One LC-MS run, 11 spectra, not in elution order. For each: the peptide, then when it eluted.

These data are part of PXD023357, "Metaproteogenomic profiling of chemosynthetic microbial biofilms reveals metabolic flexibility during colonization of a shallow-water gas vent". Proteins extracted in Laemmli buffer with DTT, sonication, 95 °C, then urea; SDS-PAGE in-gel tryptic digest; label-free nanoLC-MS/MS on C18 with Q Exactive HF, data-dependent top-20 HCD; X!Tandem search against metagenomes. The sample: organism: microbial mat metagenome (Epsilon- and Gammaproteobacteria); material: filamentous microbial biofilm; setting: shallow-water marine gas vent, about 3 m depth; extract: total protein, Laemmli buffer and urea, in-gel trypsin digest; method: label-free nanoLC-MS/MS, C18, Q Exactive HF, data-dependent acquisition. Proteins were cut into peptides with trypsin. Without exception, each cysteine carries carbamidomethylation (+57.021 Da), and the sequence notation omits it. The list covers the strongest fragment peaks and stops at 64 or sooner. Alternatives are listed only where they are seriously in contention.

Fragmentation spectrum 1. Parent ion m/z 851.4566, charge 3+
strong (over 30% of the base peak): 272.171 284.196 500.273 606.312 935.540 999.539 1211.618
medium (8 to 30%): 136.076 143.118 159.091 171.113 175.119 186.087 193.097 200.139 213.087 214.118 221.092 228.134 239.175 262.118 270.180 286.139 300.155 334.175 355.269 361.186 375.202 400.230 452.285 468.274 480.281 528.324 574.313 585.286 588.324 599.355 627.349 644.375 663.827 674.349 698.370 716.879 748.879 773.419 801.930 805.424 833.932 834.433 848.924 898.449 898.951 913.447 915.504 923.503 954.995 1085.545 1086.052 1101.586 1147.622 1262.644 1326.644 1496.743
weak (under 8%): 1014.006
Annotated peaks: 175.119 y1+ +R; 272.171 y2+ +P; 400.230 y3+ +Q; 528.324 y4+ +K; 999.539 y8+; 500.273 y8++; 1211.618 y10+ +PD; 606.312 y10++; 1326.644 y11+ +D; 663.827 y11++; 1496.743 y13+ +GI; 748.879 y13++; 805.424 y14++ +I; 833.932 y15++ +G; 898.449 y16++ +E; 954.995 y17++ +L; 1085.545 y19++ +NF; 171.113 b2+ +IG; 284.196 b3+ +L; 644.375 b6+ +VNF; 935.540 y8-CH4SO+; 468.274 y8-CH4SO++; 1147.622 y10-CH4SO+; 574.313 y10-CH4SO++; 1262.644 y11-CH4SO+; 716.879 y13-CH4SO++; 773.419 y14-CH4SO++; 801.930 y15-CH4SO++; 480.281 b5-NH3+; 627.349 b6-NH3+; 143.118 a2+; 213.087 int(DP); 214.118 int(VN); 228.134 int(GIG); 262.118 int(NF); 270.180 int(GLV); 286.139 int(GID); 300.155 int(LEG); 361.186 int(VNF); 375.202 int(NFL); 834.433 y15++ M+1; 898.951 y16++ M+1; 1086.052 y19++ M+1
Top hit: IGLVNFLEGIGIDPDPNM(ox)IKQPR (firm)
RT (min): 151.9

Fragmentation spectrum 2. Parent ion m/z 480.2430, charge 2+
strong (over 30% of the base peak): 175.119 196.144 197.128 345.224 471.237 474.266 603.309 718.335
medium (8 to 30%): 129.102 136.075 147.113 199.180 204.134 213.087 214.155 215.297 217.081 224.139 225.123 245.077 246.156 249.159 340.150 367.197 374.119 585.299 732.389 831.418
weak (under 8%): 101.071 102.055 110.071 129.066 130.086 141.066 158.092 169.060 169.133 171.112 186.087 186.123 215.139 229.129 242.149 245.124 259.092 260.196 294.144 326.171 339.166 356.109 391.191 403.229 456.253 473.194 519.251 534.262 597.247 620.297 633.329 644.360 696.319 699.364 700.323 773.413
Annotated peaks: 175.119 y1+ +R; 246.156 y2+ +A; 345.224 y3+ +V; 474.266 y4+ +E; 603.309 y5+ +E; 718.335 y6+ +D; 831.418 y7+ +L; 242.149 b2+ +QL; 158.092 y1-NH3+; 229.129 y2-NH3+; 456.253 y4-H2O+; 585.299 y5-H2O+; 700.323 y6-H2O+; 224.139 b2-H2O+; 225.123 b2-NH3+; 339.166 b3-H2O+; 340.150 b3-NH3+; 597.247 b5-H2O+; 696.319 b6-H2O+; 101.071 a1+; 214.155 a2+; 471.237 prec-H2O++; 171.112 int(VA); 217.081 int(DE-CO); 245.077 int(DE); 259.092 int(EE); 356.109 int(DEE-H2O); 374.119 int(DEE); 102.055 immonium E
Top hit: QLDEEVAR (firm)
RT (min): 40.4

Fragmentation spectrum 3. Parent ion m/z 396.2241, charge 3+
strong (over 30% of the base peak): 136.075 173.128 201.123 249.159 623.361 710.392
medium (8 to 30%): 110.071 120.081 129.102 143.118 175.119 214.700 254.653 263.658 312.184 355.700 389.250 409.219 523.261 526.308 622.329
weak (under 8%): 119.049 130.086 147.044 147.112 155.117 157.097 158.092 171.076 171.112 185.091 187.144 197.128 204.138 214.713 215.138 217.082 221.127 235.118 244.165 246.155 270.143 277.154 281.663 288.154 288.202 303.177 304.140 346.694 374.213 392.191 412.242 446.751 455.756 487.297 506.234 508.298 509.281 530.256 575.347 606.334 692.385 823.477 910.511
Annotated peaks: 175.119 y1+ +R; 288.202 y2+ +I; 389.250 y3+ +T; 526.308 y4+ +H; 263.658 y4++; 623.361 y5+ +P; 312.184 y5++; 710.392 y6+ +S; 355.700 y6++; 823.477 y7+ +L; 412.242 y7++; 910.511 y8+ +S; 455.756 y8++; 277.154 b2+ +YI; 158.092 y1-NH3+; 508.298 y4-H2O+; 509.281 y4-NH3+; 254.653 y4-H2O++; 606.334 y5-NH3+; 303.177 y5-H2O++; 692.385 y6-H2O+; 346.694 y6-H2O++; 446.751 y8-H2O++; 249.159 a2+; 157.097 int(SP-CO); 173.128 int(IS-CO); 185.091 int(SP); 187.144 int(TI-CO); 197.128 int(TI-H2O); 201.123 int(IS); 215.138 int(TI); 235.118 int(PH); 270.143 int(SLS-H2O); 288.154 int(SLS); 110.071 immonium H; 136.075 immonium Y
Top hit: YISLSPHTIR (firm)
RT (min): 69.9

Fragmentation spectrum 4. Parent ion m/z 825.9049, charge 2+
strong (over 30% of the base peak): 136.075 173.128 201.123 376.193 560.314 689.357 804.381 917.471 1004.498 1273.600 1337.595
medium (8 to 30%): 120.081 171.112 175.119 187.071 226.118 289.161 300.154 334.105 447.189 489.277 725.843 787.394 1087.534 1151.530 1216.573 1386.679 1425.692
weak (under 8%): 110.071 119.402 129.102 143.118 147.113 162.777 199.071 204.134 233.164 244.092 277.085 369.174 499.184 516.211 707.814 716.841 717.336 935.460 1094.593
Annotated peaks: 175.119 y1+ +R; 289.161 y2+ +N; 376.193 y3+ +S; 489.277 y4+ +L; 560.314 y5+ +A; 689.357 y6+ +E; 804.381 y7+ +D; 917.471 y8+ +L; 1004.498 y9+ +S; 1151.530 y10+ +M(ox); 1337.595 y12+ +GE; 725.843 y13++ +L; 201.123 b2+ +SI; 1087.534 y10-CH4SO+; 1216.573 y11-CH4SO+; 1273.600 y12-CH4SO+; 1386.679 y13-CH4SO+; 716.841 y13-H2O++; 717.336 y13-NH3++; 173.128 a2+; 143.118 int(LG-CO); 171.112 int(LG); 187.071 int(GE); 277.085 int(EM(ox)); 300.154 int(LGE); 334.105 int(GEM(ox)); 447.189 int(LGEM(ox))
Top hit: SILGEM(ox)SLDEALSNR (firm)
RT (min): 118.9

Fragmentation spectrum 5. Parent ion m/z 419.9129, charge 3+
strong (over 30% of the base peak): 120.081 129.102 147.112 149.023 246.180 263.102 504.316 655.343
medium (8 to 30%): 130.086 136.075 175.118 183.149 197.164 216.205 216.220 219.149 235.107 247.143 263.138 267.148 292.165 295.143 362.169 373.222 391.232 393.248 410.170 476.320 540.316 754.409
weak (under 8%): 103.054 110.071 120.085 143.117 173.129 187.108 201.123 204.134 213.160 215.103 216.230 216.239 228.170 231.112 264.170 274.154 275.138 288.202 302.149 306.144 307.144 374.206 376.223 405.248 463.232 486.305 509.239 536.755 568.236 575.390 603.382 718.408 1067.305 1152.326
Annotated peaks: 147.112 y1+ +K; 246.180 y2+ +V; 393.248 y3+ +F; 540.316 y4+ +F; 655.343 y5+ +D; 754.409 y6+ +V; 292.165 b2+ +KY; 391.232 b3+ +V; 504.316 b4+ +L; 603.382 b5+ +V; 718.408 b6+ +D; 129.102 y1-H2O+; 130.086 y1-NH3+; 228.170 y2-H2O+; 376.223 y3-NH3+; 274.154 b2-H2O+; 275.138 b2-NH3+; 373.222 b3-H2O+; 374.206 b3-NH3+; 486.305 b4-H2O+; 264.170 a2+; 476.320 a4+; 575.390 a5+; 187.108 int(VD-CO); 213.160 int(VL); 215.103 int(VD); 219.149 int(FV-CO); 235.107 int(DF-CO); 247.143 int(FV); 263.102 int(DF); 263.138 int(YV); 267.148 int(FF-CO); 295.143 int(FF); 362.169 int(VDF); 410.170 int(DFF); 509.239 int(VDFF); 120.081 immonium F; 136.075 immonium Y
Top hit: KYVLVDFFVK (firm)
RT (min): 131.2

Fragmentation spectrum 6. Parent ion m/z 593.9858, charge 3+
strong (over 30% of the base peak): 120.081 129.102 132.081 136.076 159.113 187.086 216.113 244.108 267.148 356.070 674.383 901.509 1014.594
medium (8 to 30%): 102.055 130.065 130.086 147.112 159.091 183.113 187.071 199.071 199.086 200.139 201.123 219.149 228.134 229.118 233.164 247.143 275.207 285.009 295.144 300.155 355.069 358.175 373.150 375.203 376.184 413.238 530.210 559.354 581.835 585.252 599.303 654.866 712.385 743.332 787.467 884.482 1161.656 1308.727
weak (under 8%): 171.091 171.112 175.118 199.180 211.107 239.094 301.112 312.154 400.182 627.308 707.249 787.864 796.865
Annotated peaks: 147.112 y1+ +K; 275.207 y2+ +K; 559.354 y5+ +ANV; 674.383 y6+ +D; 787.467 y7+ +I; 901.509 y8+ +N; 1014.594 y9+ +L; 1161.656 y10+ +F; 1308.727 y11+ +F; 654.866 y11++; 244.108 b2+ +GW; 373.150 b3+ +E; 129.102 y1-H2O+; 130.086 y1-NH3+; 884.482 y8-NH3+; 216.113 a2+; 187.071 int(DA); 200.139 int(LN-CO); 201.123 int(EV-CO); 211.107 int(EV-H2O); 219.149 int(VF-CO); 228.134 int(LN); 229.118 int(EV); 247.143 int(VF); 267.148 int(FF-CO); 295.144 int(FF); 300.155 int(IDA); 301.112 int(DAN); 358.175 int(EVF-H2O); 375.203 int(FLN); 376.184 int(EVF); 400.182 int(DANV); 102.055 immonium E; 120.081 immonium F; 159.091 immonium W
Top hit: GWEVFFLNIDANVKK (firm)
RT (min): 144.1

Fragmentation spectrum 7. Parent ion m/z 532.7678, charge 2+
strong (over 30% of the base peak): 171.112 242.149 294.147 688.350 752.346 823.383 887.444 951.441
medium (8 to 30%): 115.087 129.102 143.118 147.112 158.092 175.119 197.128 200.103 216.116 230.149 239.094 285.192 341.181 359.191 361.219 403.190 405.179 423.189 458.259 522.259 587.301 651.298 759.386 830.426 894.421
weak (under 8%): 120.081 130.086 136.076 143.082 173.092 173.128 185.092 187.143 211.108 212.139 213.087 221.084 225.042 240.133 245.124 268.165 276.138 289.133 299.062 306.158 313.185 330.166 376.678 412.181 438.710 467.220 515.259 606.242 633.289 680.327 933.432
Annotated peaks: 147.112 y1+ +K; 294.147 y2+ +M(ox); 423.189 y3+ +E; 522.259 y4+ +V; 651.298 y5+ +E; 752.346 y6+ +T; 376.678 y6++; 823.383 y7+ +A; 894.421 y8+ +A; 951.441 y9+ +G; 171.112 b2+ +LG; 242.149 b3+ +A; 313.185 b4+ +A; 129.102 y1-H2O+; 130.086 y1-NH3+; 230.149 y2-CH4SO+; 276.138 y2-H2O+; 359.191 y3-CH4SO+; 405.179 y3-H2O+; 458.259 y4-CH4SO+; 587.301 y5-CH4SO+; 633.289 y5-H2O+; 688.350 y6-CH4SO+; 759.386 y7-CH4SO+; 403.190 y7-H2O++; 830.426 y8-CH4SO+; 438.710 y8-H2O++; 887.444 y9-CH4SO+; 933.432 y9-H2O+; 467.220 y9-H2O++; 143.118 a2+; 285.192 a4+; 115.087 int(AA-CO); 143.082 int(AA); 173.092 int(AT); 200.103 int(GAA); 330.166 int(TEV)
Top hit: LGAATEVEM(ox)K (firm)
RT (min): 40.1

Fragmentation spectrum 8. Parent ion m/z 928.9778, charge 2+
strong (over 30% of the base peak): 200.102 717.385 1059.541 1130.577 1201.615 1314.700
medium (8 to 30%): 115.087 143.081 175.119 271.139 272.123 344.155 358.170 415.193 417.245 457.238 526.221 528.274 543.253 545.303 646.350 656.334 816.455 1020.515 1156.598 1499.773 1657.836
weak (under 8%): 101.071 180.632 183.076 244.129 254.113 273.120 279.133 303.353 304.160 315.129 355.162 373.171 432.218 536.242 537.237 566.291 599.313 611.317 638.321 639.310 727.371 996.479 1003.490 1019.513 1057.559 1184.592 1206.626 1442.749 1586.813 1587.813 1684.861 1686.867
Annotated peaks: 175.119 y1+ +R; 304.160 y2+ +E; 417.245 y3+ +L; 545.303 y4+ +Q; 646.350 y5+ +T; 717.385 y6+ +A; 816.455 y7+ +V; 1059.541 y9+ +EN; 1130.577 y10+ +A; 1201.615 y11+ +A; 1314.700 y12+ +L; 1442.749 y13+ +Q; 1499.773 y14+ +G; 1586.813 y15+ +S; 1657.836 y16+ +A; 200.102 b2+ +AQ; 271.139 b3+ +A; 358.170 b4+ +S; 415.193 b5+ +G; 543.253 b6+ +Q; 656.334 b7+ +L; 727.371 b8+ +A; 528.274 y4-NH3+; 1184.592 y11-NH3+; 183.076 b2-NH3+; 254.113 b3-NH3+; 526.221 b6-NH3+; 638.321 b7-H2O+; 639.310 b7-NH3+; 115.087 int(AA-CO); 143.081 int(AA); 272.123 int(AAE); 273.120 int(SGQ); 315.129 int(AEN); 344.155 int(QASG); 101.071 immonium Q; 1587.813 y15+ M+1
Top hit: AQASGQLAAENVATQLER (firm)
RT (min): 99.4

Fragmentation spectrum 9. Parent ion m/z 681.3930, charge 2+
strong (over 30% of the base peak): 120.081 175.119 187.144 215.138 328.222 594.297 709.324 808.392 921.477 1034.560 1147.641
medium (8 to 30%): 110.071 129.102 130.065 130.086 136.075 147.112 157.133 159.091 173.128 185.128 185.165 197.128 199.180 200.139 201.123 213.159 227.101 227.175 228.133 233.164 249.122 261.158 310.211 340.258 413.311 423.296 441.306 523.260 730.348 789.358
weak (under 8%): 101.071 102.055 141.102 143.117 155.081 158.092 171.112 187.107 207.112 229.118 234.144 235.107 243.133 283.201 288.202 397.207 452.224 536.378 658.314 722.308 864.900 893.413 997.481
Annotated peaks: 175.119 y1+ +R; 452.224 y3+ +NY; 523.260 y4+ +A; 594.297 y5+ +A; 709.324 y6+ +D; 808.392 y7+ +V; 921.477 y8+ +L; 1034.560 y9+ +L; 1147.641 y10+ +L; 215.138 b2+ +TL; 328.222 b3+ +L; 441.306 b4+ +L; 158.092 y1-NH3+; 197.128 b2-H2O+; 310.211 b3-H2O+; 423.296 b4-H2O+; 536.378 b5-H2O+; 187.144 a2+; 413.311 a4+; 185.165 int(LV-CO); 199.180 int(LL-CO); 213.159 int(LV); 227.175 int(LL); 340.258 int(LLL); 136.075 immonium Y
Top hit: TLLLLVDAANYR (firm)
RT (min): 137.9

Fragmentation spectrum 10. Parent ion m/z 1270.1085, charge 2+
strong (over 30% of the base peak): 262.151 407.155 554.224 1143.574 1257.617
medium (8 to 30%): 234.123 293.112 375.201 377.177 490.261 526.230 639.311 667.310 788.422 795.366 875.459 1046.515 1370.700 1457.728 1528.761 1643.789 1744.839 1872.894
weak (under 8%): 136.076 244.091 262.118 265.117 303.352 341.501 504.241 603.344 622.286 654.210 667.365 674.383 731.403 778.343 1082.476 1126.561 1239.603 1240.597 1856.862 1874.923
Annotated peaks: 262.151 y2+ +SR; 377.177 y3+ +D; 490.261 y4+ +I; 603.344 y5+ +L; 674.383 y6+ +A; 731.403 y7+ +G; 788.422 y8+ +G; 875.459 y9+ +S; 1046.515 y11+ +GN; 1143.574 y12+ +P; 1257.617 y13+ +N; 1370.700 y14+ +I; 1457.728 y15+ +S; 1528.761 y16+ +A; 1643.789 y17+ +D; 1744.839 y18+ +T; 1872.894 y19+ +Q; 293.112 b2+ +YE; 407.155 b3+ +N; 554.224 b4+ +F; 667.310 b5+ +I; 795.366 b6+ +Q; 1082.476 b9+ +TDA; 1239.603 y13-H2O+; 1240.597 y13-NH3+; 778.343 b6-NH3+; 265.117 a2+; 526.230 a4+; 639.311 a5+; 234.123 int(NF-CO); 244.091 int(EN); 262.118 int(NF); 375.201 int(NFI); 504.241 int(ENFI); 136.076 immonium Y
Top hit: YENFIQTDASINPGNSGGALIDSR (firm)
RT (min): 124.4

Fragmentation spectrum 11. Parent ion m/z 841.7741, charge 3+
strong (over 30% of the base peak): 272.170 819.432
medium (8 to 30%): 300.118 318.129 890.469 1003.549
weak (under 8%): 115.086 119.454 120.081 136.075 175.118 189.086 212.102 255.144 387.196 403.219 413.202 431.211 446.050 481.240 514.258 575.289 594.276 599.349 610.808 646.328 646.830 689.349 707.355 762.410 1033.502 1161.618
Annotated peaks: 175.118 y1+ +R; 272.170 y2+ +P; 387.196 y3+ +D; 599.349 y5+ +LV; 762.410 y6+ +Y; 819.432 y7+ +G; 890.469 y8+ +A; 1003.549 y9+ +L; 1161.618 y11+ +SA; 189.086 b2+ +TS; 318.129 b3+ +E; 431.211 b4+ +I; 594.276 b5+ +Y; 707.355 b6+ +L; 255.144 y2-NH3+; 300.118 b3-H2O+; 413.202 b4-H2O+; 689.349 b6-H2O+; 403.219 a4+; 136.075 immonium Y
Top hit: TSEIYLANSAVAAASALAGYLVDPR (firm)
RT (min): 167.8